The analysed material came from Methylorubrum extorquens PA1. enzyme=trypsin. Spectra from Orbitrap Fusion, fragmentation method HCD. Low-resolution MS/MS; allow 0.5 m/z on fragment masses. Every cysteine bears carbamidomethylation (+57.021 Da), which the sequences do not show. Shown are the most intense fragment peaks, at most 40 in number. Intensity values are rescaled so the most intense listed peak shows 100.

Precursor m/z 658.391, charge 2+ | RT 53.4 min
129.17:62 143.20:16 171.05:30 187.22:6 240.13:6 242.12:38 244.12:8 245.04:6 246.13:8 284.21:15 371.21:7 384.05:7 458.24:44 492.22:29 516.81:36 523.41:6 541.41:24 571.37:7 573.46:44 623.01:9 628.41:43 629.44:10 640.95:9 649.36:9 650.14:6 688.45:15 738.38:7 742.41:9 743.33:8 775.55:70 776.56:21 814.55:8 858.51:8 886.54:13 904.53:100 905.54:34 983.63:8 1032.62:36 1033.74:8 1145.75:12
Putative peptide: AVLKEFGLPVSR
Posterior probability: 99%
Modified residues: none
Molecular formula: C61H102N16O16
Explained intensity: 74%
Protein: Succinate--CoA ligase [ADP-forming] subunit beta (sucC, A0A1S1P7B2)
Residues: 10-21
Precursor neutral mass: 1314.767 Da
Stretches of unproven order: P9-R12
Peaks accounted for:
129.17 62 n/a
143.20 16 a2
171.05 30 b2
187.22 6 n/a
240.13 6 n/a
242.12 38 n/a
244.12 8 y2-H2O
245.04 6 n/a
246.13 8 n/a
284.21 15 b3
371.21 7 n/a
384.05 7 n/a
458.24 44 y4
492.22 29 n/a
516.81 36 y9^2+
523.41 6 b5-H2O
541.41 24 b5
571.37 7 y5
573.46 44 y10^2+
623.01 9 y11^2+
628.41 43 y6
629.44 10 y6 isotope
640.95 9 n/a
649.36 9 parent-H2O^2+
650.14 6 n/a
688.45 15 b6
738.38 7 n/a
742.41 9 n/a
743.33 8 n/a
775.55 70 y7
776.56 21 y7 isotope
814.55 8 n/a
858.51 8 b8
886.54 13 y8-H2O
904.53 100 y8
905.54 34 y8 isotope
983.63 8 n/a
1032.62 36 y9
1033.74 8 y9 isotope
1145.75 12 y10